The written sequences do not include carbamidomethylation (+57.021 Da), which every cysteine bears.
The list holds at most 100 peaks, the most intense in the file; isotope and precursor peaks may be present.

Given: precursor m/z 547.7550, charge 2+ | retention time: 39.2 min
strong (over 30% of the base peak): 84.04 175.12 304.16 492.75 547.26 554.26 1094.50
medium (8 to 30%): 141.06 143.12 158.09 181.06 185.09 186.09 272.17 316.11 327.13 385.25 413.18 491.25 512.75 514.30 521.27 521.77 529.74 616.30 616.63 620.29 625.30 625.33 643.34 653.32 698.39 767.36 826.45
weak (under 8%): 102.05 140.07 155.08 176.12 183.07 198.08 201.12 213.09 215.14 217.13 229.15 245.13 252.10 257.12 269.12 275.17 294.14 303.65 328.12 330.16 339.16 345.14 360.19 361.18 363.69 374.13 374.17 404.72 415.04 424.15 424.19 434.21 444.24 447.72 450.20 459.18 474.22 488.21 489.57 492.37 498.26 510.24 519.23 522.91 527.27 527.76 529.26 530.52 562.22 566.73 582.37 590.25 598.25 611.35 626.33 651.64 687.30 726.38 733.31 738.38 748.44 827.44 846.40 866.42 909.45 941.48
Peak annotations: 213.09 b2-H2O, 275.17 y2, 474.22 y4-NH3, 491.25 y4, 620.29 y5, 687.30 b6-H2O, 767.36 y6, 846.40 y7-H2O, 1094.50 prec
Top hit: ETPFETDQK
ID confidence: 90%
Modified residues: none | Molecular formula: C47H71N11O19 | Bonds covered: 4 of 8 | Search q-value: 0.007 | Source protein: Aminopeptidase (CSP5_0502, A0A1N5T8T2) | Species: Cuniculiplasma divulgatum | Neutral mass: 1093.495 Da | Stretches of unproven order: E1-P3, T6-D7, Q8-K9

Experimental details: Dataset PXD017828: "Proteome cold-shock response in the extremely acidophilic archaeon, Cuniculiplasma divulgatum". Organism(s): Cuniculiplasma divulgatum. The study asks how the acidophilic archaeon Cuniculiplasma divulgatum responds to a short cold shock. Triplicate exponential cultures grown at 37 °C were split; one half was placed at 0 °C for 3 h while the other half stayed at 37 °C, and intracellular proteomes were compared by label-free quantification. Recorded for this sample: strain: S5 (JCM 30642T); material: cells; medium: modified DSMZ medium 88. Digestion of the proteins employed trypsin.